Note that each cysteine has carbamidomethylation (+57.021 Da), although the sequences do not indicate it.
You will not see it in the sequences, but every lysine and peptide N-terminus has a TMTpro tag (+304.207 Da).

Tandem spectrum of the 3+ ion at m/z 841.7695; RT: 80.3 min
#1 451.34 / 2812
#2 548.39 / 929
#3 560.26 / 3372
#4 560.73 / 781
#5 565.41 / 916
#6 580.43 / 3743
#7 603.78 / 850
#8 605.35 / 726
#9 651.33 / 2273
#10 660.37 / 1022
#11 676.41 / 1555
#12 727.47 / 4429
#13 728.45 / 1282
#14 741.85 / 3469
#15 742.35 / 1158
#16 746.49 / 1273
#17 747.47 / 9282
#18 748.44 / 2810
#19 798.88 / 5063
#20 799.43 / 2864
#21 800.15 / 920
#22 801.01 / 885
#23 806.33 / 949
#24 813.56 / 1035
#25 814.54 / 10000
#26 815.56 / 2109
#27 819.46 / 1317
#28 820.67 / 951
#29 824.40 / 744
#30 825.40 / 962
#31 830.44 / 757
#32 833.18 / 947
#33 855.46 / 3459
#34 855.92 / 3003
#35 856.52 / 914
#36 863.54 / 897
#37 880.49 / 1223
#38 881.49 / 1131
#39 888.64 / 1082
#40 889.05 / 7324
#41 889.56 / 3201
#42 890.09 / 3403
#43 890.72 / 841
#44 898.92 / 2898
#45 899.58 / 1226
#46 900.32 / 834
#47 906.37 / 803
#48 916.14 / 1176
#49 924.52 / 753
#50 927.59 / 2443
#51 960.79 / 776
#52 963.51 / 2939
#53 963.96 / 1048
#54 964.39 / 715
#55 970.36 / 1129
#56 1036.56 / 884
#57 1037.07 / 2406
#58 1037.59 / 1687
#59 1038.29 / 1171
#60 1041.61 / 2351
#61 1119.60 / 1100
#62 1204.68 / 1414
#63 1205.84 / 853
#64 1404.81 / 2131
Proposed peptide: YHAAPCN(deam)SIYNISFEK (prob. 0.95)
Modified residues: deamidation on N7; Chemical formula: C102[13C]14H173N23[15N]4O33S; Intensity explained: 64%; Cleavages seen: 12 of 15; Protein: Zona pellucida binding protein (ZPBP, A0A5F7Z7R6); Order not fixed by the main ion series: Y1-H2, P5-N7
Ions assigned: 451.34 (y1), 560.26 (b7++), 580.43 (y2), 603.78 (b8++), 605.35 (b2), 660.37 (b9++), 676.41 (b3), 727.47 (y3), 728.45 (y3 M+1), 741.85 (b10++), 747.47 (b4), 748.44 (b4 M+1), 798.88 (b11++), 814.54 (y4), 815.56 (y4 M+1), 855.46 (b12++), 889.05 (y12++), 898.92 (b13++), 924.52 (y13++), 927.59 (y5), 963.51 (b14-H2O++), 1037.07 (b15++), 1041.61 (y6), 1119.60 (b7), 1204.68 (y7), 1205.84 (y7 M+1), 1404.81 (y9)

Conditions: The analysed material came from Macaca mulatta. Recorded for this sample: run type: fraction series; material: seminal fluid; mixed conditions: pre-THC, moderate THC, heavy THC and post-discontinuation samples plus pooled reference. Digestion: trypsin. MS used: Orbitrap Fusion. Low-resolution MS/MS; allow 0.5 m/z on fragment masses.